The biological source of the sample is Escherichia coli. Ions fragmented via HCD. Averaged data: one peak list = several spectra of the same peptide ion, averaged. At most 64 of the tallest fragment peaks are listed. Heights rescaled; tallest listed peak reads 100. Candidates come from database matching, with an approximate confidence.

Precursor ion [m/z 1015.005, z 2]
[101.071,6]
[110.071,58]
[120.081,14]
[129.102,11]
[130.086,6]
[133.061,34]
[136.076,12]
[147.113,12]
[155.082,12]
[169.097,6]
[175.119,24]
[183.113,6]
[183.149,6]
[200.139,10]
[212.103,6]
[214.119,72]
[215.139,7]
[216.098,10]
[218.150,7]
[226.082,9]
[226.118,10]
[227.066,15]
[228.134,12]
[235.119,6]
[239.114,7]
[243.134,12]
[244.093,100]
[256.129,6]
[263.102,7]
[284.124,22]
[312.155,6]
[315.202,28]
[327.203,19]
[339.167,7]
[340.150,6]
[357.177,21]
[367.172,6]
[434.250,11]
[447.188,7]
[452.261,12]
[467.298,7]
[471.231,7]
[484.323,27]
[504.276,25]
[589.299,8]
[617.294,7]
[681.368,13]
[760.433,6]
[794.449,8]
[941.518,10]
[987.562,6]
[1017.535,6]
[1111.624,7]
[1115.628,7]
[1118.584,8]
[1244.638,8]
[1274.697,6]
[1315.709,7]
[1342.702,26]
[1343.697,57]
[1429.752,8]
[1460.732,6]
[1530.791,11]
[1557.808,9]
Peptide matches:
1. DQLN(+0.98)PGEYGLFLGTAHPAK, secure, 99%
Theoretical neutral mass: 2027.9953 Da | Matched intensity: 48% | Organism: Escherichia coli | Order not shown by the fragments: D1-Q2, P5-E7, G9-L10, G13-A15
What each peak is: 101.071 (imm. Q); 110.071 (imm. H); 120.081 (imm. F); 129.102 (y1-H2O); 130.086 (y1-NH3); 136.076 (imm. Y); 147.113 (y1); 200.139 (y2-H2O); 216.098 (a2); 218.150 (y2); 226.082 (b2-H2O); 227.066 (b2-NH3); 244.093 (b2); 284.124 (internal PGE); 315.202 (y3); 339.167 (b3-H2O); 340.150 (b3-NH3); 357.177 (b3); 367.172 (internal GTAH); 434.250 (y4-H2O); 447.188 (internal PGEY); 452.261 (y4); 617.294 (internal PGEYGL); 681.368 (y7); 794.449 (y8); 941.518 (y9); 1111.624 (y11); 1274.697 (y12); 1557.808 (y15)